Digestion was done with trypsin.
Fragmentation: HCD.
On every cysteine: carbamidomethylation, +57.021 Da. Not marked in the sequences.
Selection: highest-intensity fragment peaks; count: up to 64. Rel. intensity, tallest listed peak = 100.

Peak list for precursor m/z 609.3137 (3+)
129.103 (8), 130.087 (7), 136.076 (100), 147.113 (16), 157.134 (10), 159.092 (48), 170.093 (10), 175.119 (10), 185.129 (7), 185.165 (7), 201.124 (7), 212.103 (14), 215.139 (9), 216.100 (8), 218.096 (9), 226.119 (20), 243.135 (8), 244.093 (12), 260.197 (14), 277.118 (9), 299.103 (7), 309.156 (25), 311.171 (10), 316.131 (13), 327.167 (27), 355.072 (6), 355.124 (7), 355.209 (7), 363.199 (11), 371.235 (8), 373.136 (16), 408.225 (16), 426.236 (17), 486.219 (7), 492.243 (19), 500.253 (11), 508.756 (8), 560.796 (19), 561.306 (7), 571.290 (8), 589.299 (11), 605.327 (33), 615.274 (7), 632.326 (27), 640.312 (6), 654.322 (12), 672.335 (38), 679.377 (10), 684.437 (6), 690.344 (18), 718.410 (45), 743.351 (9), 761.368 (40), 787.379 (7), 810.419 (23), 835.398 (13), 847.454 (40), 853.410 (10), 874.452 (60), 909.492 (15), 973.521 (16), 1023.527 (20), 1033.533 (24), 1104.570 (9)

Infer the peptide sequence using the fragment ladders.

The precursor, m/z 609.3137 with charge state 3+, has neutral mass 1824.919 Da.

y series, read from the C-terminus, starting from water plus a proton (19.018):
y1 147.113: +128.095 = K
y2 260.197: +113.084 = L/I
y ion 632.326: +372.129 = an unassigned stretch
y ion 761.368: +129.042 = E
y ion 874.452: +113.084 = L/I
y ion 973.521: +99.069 = V
End of the y ladder to MH+: 852.41 = an unassigned stretch

b ladder from the N-terminus, baseline proton = 1.007:
b2 226.119: +225.112 = tentatively P + Q, order unknown
b3 327.167: +101.048 = T
b4 426.236: +99.069 = V
b5 589.299: +163.063 = Y
b6 690.344: +101.045 = T
b7 853.410: +163.066 = Y

From these steps alone: [gap 225.112]TVYTYVLE[gap 372.129]LK. Read L as L or I.

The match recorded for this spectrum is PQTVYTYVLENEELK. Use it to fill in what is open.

The gap of 225.112 is PQ, calculated 225.111.
The gap of 372.129 is NEE, calculated 372.128.
The peptide's calculated mass is 1824.915 Da.

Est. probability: 99%
Fragment annotation: 129.103 [y1-H2O] | 130.087 [y1-NH3] | 136.076 [immonium Y] | 147.113 [y1] | 201.124 [internal TV] | 215.139 [internal LE-CO] | 216.100 [internal EN-CO] | 226.119 [b2] | 243.135 [internal LE] | 244.093 [internal EN] | 260.197 [y2] | 309.156 [b3-H2O] | 327.167 [b3] | 355.124 [internal ENE-H2O] | 373.136 [internal ENE] | 408.225 [b4-H2O] | 426.236 [b4] | 486.219 [internal LENE] | 492.243 [internal QTVY] | 561.306 [a5] | 571.290 [b5-H2O] | 589.299 [b5] | 632.326 [y5] | 672.335 [b6-H2O] | 690.344 [b6] | 743.351 [y6-H2O] | 761.368 [y6] | 835.398 [b7-H2O] | 853.410 [b7] | 874.452 [y7] | 973.521 [y8]